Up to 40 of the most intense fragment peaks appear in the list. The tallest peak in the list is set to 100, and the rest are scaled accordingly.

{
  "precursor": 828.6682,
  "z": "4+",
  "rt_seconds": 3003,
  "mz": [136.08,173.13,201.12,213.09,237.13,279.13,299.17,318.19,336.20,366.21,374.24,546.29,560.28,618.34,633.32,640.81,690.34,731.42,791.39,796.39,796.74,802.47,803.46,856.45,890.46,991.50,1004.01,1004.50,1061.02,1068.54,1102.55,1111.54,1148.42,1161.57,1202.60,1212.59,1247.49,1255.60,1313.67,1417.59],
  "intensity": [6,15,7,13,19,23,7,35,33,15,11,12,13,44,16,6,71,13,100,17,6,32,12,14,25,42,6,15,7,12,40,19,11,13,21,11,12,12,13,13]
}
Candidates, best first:
1. HVVPGQIAPDAIDGTHPTAEGGTVTVTGSGDNIK	0.90
Mods: none | Elemental formula: C141H227N41O51 | Precursor error: +0.2 ppm | Explained intensity: 81% | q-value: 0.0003 | Residues the ladder does not order: H1-V2, P4-Q6, P9-D13, G14-E20, G30-D31, N32-K34
Fragment matches:
- 374.24: y3+
- 546.29: y5+
- 633.32: y6+
- 690.34: y7+
- 791.39: y8+
- 890.46: y9+
- 991.50: y10+
- 1255.60: y26++
- 237.13: b2+
- 336.20: b3+
- 618.34: b6+
- 731.42: b7+
- 366.21: b7++
- 802.47: b8+
- 1313.67: b13+
- 1004.01: b20++
- 1061.02: b22++
- 1111.54: b23++
- 318.19: b3-H2O+
- 1068.54: b11-NH3+
- 796.39: b16-NH3++
- 1102.55: b23-H2O++
- 1202.60: b25-H2O++
- 173.13: TV-CO internal
- 201.12: TV internal
- 213.09: PD internal
- 299.17: GQI internal

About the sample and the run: Proteins were proteolysed with trypsin. The instrument in this experiment was Q Exactive; ions were fragmented by HCD.